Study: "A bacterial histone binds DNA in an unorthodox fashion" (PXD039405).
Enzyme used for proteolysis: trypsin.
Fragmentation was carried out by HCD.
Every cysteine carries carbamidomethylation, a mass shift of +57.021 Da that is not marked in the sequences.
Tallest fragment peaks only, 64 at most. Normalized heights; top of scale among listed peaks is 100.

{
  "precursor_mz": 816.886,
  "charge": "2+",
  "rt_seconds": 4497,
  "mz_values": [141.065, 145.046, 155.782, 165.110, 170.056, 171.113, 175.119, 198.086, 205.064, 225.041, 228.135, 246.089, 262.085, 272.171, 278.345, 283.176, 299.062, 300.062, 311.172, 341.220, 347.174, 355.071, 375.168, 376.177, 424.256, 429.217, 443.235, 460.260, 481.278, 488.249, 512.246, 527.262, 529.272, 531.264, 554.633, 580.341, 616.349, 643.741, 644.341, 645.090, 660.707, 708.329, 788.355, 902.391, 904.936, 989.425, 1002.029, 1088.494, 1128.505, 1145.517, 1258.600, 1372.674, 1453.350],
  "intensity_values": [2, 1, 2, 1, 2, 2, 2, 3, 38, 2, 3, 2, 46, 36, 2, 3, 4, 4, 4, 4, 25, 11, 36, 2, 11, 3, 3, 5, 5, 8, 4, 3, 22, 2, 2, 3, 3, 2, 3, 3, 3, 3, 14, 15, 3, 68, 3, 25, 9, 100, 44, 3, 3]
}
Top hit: M[+15.9949]GGLLGVSNGSDQEPR
Chance of being right: 0.99
Next best: -
Modified residues: oxidation on M1 | Chemical formula: C65H109N21O26S | Monoisotopic mass: 1631.7573 Da | Share of listed intensity explained: 87% | Backbone bonds with an ion: 11 of 15 | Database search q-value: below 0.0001 | From protein: Probable cytosol aminopeptidase (pepA, Q6MH10) | Location: 229-244 | Organism: Bdellovibrio bacteriovorus
Ions assigned: 175.119 = y1; 272.171 = y2; 529.272 = y4; 788.355 = y7; 902.391 = y8; 989.425 = y9; 1088.494 = y10; 1145.517 = y11; 1258.600 = y12; 205.064 = b2; 262.085 = b3; 375.168 = b4; 488.249 = b5; 644.341 = b7; 512.246 = y4-NH3; 141.065 = b2-CH4SO; 198.086 = b3-CH4SO; 311.172 = b4-CH4SO; 424.256 = b5-CH4SO; 481.278 = b6-CH4SO; 527.262 = b6-H2O; 580.341 = b7-CH4SO; 347.174 = a4; 460.260 = a5; 616.349 = a7; 171.113 = internal GL; 228.135 = internal GGL; 341.220 = internal GGLL